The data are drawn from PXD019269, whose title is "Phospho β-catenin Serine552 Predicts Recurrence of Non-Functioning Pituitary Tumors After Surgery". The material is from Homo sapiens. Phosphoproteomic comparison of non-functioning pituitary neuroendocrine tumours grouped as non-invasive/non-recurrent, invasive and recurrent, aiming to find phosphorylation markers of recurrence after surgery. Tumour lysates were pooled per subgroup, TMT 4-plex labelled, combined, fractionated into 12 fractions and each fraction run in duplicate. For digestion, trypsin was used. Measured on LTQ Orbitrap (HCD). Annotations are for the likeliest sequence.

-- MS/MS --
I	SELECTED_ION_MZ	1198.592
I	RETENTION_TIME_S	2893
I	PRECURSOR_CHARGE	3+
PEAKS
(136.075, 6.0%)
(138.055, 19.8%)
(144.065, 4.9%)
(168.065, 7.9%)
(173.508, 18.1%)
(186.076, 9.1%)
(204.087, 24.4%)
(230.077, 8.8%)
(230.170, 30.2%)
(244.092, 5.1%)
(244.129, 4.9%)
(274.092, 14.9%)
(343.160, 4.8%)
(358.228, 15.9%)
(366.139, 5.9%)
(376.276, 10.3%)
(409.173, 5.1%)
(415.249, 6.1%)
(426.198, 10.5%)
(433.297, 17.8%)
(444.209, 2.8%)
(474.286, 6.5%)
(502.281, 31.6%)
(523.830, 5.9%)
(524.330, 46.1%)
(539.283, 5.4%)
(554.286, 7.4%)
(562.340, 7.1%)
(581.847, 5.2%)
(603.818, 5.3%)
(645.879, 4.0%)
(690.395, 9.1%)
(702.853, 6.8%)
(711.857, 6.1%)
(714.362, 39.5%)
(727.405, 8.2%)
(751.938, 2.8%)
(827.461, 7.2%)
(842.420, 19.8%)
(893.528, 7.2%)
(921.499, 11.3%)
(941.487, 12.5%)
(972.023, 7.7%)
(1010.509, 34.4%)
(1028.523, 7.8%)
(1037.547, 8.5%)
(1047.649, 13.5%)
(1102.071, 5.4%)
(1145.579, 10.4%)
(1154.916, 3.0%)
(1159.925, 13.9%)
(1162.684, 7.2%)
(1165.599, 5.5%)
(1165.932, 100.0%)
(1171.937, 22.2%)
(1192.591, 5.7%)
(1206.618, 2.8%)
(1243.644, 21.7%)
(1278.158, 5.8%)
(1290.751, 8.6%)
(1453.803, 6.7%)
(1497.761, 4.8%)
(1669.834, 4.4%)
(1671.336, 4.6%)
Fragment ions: 376.276 (y1+ +K(tmt)) | 433.297 (y2+ +G) | 562.340 (y3+ +E) | 690.395 (y4+ +Q) | 1047.649 (y5+ +K(tmt)) | 524.330 (y5++) | 1162.684 (y6+ +D) | 581.847 (y6++) | 1290.751 (y7+ +Q) | 645.879 (y7++) | 1453.803 (y8+ +Y) | 727.405 (y8++) | 827.461 (y10++ +SL) | 921.499 (y12++ +ST) | 972.023 (y13++ +T) | 1037.547 (y14++ +M) | 1102.071 (y15++ +E) | 1145.579 (y16++ +S) | 1243.644 (y18++ +PV) | 358.228 (b1+ +(tmt)-Q) | 415.249 (b2+ +G) | 502.281 (b3+ +S) | 714.362 (b5+ +PD) | 842.420 (b6+ +Q) | 941.487 (b7+ +V) | 1278.158 (y19-H3PO4++) | 1497.761 (y23-H3PO4++) | 1010.509 (b8-H3PO4+) | 1206.618 (b10-H3PO4+) | 474.286 (a3+) | 1165.932 (parent-H3PO4+++) | 1192.591 (parent-H2O+++) | 244.092 (internal-DQ) | 343.160 (internal-DQV) | 136.075 (imm. Y) | 230.170 (whole tag)
Assignment: (tmt)-QGSPDQVS(ph)PVSEMTSTSLYQDK(tmt)QEGK(tmt)
Assignment confidence: high, 99%
Formula: C141[13C]12H249N35[15N]3O56PS | Protein's organism: Homo sapiens | Neutral mass: 3592.754 Da | Order not shown by the fragments: P4-D5, P9-V10, S15-T16, S17-L18